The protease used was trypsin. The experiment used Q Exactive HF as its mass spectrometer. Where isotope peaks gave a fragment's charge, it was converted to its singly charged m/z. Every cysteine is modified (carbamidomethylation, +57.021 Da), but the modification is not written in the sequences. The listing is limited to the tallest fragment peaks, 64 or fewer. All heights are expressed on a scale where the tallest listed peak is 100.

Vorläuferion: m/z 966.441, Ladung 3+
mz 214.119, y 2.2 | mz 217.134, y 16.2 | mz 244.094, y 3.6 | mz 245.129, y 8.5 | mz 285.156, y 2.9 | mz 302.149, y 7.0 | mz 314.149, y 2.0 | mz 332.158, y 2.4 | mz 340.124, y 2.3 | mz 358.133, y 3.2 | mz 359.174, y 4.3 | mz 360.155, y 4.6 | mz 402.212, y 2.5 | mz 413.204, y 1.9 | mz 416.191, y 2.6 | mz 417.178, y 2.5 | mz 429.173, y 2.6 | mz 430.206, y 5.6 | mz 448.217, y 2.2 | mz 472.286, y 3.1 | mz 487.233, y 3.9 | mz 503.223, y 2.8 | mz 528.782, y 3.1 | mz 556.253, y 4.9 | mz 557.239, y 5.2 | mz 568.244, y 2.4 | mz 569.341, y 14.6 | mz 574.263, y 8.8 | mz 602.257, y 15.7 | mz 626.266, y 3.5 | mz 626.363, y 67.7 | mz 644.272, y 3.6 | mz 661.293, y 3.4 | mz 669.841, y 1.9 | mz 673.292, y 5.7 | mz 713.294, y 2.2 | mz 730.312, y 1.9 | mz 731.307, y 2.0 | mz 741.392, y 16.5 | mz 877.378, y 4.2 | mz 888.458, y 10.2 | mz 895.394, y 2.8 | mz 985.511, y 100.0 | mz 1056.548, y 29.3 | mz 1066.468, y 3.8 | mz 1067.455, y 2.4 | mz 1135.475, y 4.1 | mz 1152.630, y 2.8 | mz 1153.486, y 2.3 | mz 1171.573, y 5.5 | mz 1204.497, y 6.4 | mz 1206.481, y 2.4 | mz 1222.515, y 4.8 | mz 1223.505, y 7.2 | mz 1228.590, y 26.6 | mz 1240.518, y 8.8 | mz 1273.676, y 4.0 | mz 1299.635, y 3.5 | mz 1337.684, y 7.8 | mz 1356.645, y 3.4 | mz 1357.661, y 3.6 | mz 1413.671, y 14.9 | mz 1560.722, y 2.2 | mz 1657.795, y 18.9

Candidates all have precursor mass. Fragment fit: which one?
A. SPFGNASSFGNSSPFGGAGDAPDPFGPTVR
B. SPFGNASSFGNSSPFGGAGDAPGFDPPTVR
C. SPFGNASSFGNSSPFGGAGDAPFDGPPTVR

Answer: C (SPFGNASSFGNSSPFGGAGDAPFDGPPTVR). Matched fragment ions of the b and y series: 20 for A, 21 for B and 23 for C.

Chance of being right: 0.99
Assigned peaks: y9 985.511 | y6 626.363 | y10 1056.548 | y12 1228.590 | y17 1657.795 | y7 741.392 | int(PF-CO) 217.134 | y15 1413.671 | y5 569.341 | y8 888.458 | b6 574.263 | b13 1240.518 | int(PF) 245.129 | b13-NH3 1223.505 | int(PFG) 302.149 | int(PFGGA) 430.206 | y11 1171.573 | b6-NH3 557.239 | b6-H2O 556.253 | b13-H2O 1222.515 | int(PFD) 360.155 | int(PFGG) 359.174 | b9-H2O 877.378 | b12-H2O 1135.475 | int(PFGNA) 487.233 | b11 1066.468 | b7-NH3 644.272 | int(AGD) 244.094 | y13 1299.635 | b7 661.293 | y14 1356.645 | y10^2 528.782 | y4 472.286 | b5 503.223 | b9 895.394 | int(PFGN) 416.191 | int(PFDG) 417.178 | b3 332.158 | b12 1153.486 | y16 1560.722 | b3-H2O 314.149 | b8-NH3 731.307 | b8-H2O 730.312